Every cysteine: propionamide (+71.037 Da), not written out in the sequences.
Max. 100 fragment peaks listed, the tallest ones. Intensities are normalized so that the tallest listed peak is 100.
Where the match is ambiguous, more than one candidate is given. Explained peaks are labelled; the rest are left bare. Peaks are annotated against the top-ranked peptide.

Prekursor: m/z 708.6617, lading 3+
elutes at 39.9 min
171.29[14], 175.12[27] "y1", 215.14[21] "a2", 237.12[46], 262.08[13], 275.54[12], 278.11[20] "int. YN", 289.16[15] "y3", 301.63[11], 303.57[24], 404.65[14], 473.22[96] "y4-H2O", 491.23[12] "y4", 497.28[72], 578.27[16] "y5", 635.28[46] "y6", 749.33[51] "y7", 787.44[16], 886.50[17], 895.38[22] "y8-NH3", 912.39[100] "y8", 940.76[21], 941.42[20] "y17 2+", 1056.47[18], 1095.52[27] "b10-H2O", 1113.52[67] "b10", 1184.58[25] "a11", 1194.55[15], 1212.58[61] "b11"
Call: ELGLREENDGVYNGSW[Oxidation]GGR
Confidence in the match: highly likely, 90%
Competing matches: n/a
Modifications: oxidation on W16
Elemental formula: C89H134N28O33
Calculated mass: 2122.9668 Da
Precursor mass error: -1.7 ppm
Bonds covered: 9 of 18
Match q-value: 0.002
Source protein: Alpha-aminoadipic semialdehyde dehydrogenase (ALDH7A1, Q2KJC9)
Location: 44-62
Organism: Bos taurus
Neutral mass: 2122.963 Da
Residues the ladder does not order: E1-L2, G3-G10

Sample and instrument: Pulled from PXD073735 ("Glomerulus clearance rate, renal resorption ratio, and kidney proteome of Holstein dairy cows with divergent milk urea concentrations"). The sample was sourced from Bos taurus. Sample conditions: strain: German Holstein; material: kidney cortex and medulla; medium: total mixed ration, 15% crude protein. The digest was prepared with trypsin. The experiment used Q Exactive HF as its mass spectrometer.